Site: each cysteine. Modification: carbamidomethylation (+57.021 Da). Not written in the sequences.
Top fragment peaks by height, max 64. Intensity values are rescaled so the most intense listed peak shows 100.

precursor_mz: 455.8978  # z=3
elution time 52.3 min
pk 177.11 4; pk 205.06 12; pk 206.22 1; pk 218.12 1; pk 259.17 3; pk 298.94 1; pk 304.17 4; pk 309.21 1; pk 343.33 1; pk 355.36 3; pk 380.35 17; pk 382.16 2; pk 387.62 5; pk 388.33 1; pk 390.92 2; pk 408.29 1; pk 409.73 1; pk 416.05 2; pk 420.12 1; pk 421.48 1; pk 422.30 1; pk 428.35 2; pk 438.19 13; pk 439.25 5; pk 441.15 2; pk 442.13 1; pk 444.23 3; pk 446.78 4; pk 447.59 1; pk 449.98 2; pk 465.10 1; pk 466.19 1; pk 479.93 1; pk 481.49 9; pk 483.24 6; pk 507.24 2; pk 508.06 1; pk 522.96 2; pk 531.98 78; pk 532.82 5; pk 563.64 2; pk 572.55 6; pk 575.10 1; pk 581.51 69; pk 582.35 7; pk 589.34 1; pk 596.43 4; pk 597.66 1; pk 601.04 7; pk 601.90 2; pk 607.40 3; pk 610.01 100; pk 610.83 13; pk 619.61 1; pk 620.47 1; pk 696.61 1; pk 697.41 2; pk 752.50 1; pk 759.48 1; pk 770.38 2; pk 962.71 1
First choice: FGVTSDYLQHAK
Reliability: 99%
Next best: n/a
Modifications: none
Theoretical neutral mass: 1364.6725 Da
Share of listed intensity explained: 76%
Cleavages seen: 9 of 11
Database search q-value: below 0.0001
Source protein: Glutamate synthase, large subunit (gltB, A0A0H3KEH4)
Protein positions: 912-923
Organism: Staphylococcus aureus
Peak labels:
610.01	y(11)(2+)
531.98	y(9)(2+)
581.51	y(10)(2+)
380.35	y(6)(2+)
438.19	y(7)(2+)
205.06	b(2)
481.49	y(8)(2+)
572.55	y(10)-H2O(2+)
483.24	y(4)
596.43	y(5)
177.11	a(2)
607.40	b(6)
355.36	y(3)
770.38	b(7)
522.96	y(9)-H2O(2+)

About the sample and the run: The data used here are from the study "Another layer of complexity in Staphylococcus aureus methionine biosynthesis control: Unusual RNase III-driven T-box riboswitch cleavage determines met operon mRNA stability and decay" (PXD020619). Origin (species): Staphylococcus aureus subsp. aureus str. Newman. Sample details: strain: Newman; material: cells; medium: chemically defined medium without methionine; treatment: methionine addition after methionine deprivation; dose: 10 mM methionine; time: 60 min after methionine addition; method: Orbitrap Elite, label-free. Protein cleavage by trypsin. The data were collected using CID fragmentation. MS2 resolution: low (0.5 m/z tolerance).